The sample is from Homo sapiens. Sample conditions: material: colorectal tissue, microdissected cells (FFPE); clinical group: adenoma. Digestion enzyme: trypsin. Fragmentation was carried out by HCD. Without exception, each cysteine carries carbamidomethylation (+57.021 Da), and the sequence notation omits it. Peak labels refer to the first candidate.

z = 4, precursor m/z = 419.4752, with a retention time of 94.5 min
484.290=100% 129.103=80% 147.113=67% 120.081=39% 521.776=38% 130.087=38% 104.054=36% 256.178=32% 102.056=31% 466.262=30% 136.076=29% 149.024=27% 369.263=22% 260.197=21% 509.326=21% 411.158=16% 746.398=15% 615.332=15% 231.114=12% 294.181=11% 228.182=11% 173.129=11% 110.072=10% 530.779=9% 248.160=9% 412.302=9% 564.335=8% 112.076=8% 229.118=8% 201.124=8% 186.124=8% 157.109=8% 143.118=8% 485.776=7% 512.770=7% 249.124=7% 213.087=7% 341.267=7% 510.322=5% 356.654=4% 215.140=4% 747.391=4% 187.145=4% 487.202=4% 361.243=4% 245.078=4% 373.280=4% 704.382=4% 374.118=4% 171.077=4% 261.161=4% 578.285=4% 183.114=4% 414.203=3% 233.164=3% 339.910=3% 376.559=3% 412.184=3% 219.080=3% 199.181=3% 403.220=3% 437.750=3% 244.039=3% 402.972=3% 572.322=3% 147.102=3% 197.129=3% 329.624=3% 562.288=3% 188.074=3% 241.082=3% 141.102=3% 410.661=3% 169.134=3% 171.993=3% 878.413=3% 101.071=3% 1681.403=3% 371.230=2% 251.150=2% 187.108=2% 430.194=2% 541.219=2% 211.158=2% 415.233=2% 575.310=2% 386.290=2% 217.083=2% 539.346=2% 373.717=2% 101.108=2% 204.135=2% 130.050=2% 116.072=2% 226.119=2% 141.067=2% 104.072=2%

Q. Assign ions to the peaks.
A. {"484.290": "b4", "129.103": "y1-18", "147.113": "y1", "521.776": "y9-18(2+)", "130.087": "y1-17", "104.054": "imm(M)", "256.178": "b2", "102.056": "imm(E)", "466.262": "y8(2+)", "369.263": "b3", "260.197": "y2", "746.398": "y6", "615.332": "b5", "228.182": "a2", "530.779": "y9(2+)", "229.118": "int LD", "201.124": "int LD-28", "186.124": "int GK", "341.267": "a3", "187.145": "y3(2+)", "487.202": "int DEEL", "245.078": "int DE", "373.280": "y3", "374.118": "int DEE", "578.285": "b10-18(2+)", "437.750": "y7(2+)", "430.194": "int EGKD", "217.083": "int DE-28", "101.108": "imm(K)"}

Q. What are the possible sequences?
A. RVLDMEGKDEELIK, probability 0.99

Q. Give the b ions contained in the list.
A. b2, b3, b4 and b5.

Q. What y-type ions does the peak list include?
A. y1, y2, y3, y6, y7, y8 and y9.